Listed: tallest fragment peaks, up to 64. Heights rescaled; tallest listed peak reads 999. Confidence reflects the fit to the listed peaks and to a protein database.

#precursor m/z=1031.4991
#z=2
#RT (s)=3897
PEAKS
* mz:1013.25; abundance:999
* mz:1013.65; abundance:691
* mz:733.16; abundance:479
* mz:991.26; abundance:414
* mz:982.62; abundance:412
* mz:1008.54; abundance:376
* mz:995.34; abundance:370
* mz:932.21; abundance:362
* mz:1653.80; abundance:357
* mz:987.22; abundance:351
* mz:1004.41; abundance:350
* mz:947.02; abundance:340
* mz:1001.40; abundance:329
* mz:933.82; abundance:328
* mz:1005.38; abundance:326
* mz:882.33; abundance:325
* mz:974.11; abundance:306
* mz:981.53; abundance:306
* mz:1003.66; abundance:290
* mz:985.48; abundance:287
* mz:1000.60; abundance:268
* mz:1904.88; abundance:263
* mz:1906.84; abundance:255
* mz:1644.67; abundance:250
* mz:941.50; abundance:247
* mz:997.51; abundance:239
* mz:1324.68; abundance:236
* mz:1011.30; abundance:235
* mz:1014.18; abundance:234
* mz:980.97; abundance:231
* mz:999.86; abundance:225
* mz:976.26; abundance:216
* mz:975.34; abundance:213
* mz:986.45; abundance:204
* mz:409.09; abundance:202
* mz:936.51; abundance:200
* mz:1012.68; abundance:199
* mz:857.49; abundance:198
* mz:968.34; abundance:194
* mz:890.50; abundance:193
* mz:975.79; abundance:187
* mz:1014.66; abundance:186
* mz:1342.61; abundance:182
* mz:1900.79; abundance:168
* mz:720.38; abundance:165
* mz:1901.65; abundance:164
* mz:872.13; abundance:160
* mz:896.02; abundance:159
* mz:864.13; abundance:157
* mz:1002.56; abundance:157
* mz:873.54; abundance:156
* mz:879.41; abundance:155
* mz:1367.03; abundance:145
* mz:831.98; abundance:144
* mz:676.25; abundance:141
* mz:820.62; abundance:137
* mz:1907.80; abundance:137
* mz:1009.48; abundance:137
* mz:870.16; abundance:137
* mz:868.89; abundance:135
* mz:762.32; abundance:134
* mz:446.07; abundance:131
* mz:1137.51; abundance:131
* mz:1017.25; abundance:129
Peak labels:
ion	m/z
y3 +YAR	409.09
y6 +PVD	720.38
y8 +SE	936.51
y14	1644.67
b3 +[+304.2071]-LEE	676.25
b9	1342.61
b12 +PVD	1653.80
b9-H2O	1324.68
Top candidate: [+304.2071]-LEESYEASEPVDYAR (0.90)
Monoisotopic mass: 2060.9863 Da
Precursor error: -1.3 ppm
Intensity explained: 11%
Bonds covered: 5 of 14
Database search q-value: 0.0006
From protein: DUF262 domain-containing protein (KY5_6031, A0A291QH59)
Species: Streptomyces formicae
Neutral mass: 2060.984 Da
Order taken from the database: S4-A7, S8-E9, P10-D12, Y13-R15

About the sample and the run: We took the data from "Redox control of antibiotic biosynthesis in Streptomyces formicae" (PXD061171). The sample comes from Streptomyces formicae. Recorded for this sample: material: whole-cell biomass; medium: SFM agar; time: 5 days growth. Protein cleavage by trypsin. Instrument: Orbitrap Eclipse, CID. The fragment scans are low resolution (about ±0.5 m/z).